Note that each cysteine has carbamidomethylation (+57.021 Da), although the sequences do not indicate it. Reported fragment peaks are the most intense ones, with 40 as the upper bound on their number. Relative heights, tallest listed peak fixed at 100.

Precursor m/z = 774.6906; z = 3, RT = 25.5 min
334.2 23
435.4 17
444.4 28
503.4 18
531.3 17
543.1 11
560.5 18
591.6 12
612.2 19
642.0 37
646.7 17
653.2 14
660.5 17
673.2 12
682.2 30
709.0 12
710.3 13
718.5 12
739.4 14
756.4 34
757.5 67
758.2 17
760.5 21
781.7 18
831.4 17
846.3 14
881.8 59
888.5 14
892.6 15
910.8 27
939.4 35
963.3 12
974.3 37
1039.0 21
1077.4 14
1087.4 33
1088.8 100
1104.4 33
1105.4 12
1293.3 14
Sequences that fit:
* SGTGNTQEM[Oxidation]AEAVAAGAEAGGAEVK - 0.90
Monoisotopic mass: 2321.0441 Da
Precursor error: +2.5 ppm
Share of listed intensity explained: 47%
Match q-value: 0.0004
Neutral mass: 2321.050 Da
Specificity: one end was not made by the enzyme
Order not shown by the fragments: S1-A15, E18-A19, E23-V24
Ion assignments:
503.4 y5
560.5 y6
709.0 b15-H2O²⁺
757.5 b8-H2O
760.5 y8
831.4 y9
881.8 b19²⁺
888.5 y10
910.8 b20²⁺
939.4 b21²⁺
974.3 b22²⁺
1039.0 y22²⁺ or b23²⁺
1088.8 b24²⁺

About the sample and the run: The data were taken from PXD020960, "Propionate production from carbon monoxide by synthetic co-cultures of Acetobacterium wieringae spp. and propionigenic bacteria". The study's record names Acetobacterium wieringae and Anaerotignum neopropionicum DSM 3847. Experimental condition: strain: Acetobacterium wieringae strain JM + Anaerotignum neopropionicum DSM 3847; material: cell pellet; treatment: carbon monoxide with 20 mM acetate; medium: basal medium with 1 mM formate, 0.1 g/L yeast extract, 20 mM acetate, CO/N2/CO2 (50:30:20) headspace; time: day 15; extract: SDS lysate, in-gel trypsin digest; fraction: gel slice 3. Protease used: trypsin. Instrument = LTQ Orbitrap; fragmentation = CID. Fragments were measured at unit resolution, so match them within 0.5 m/z.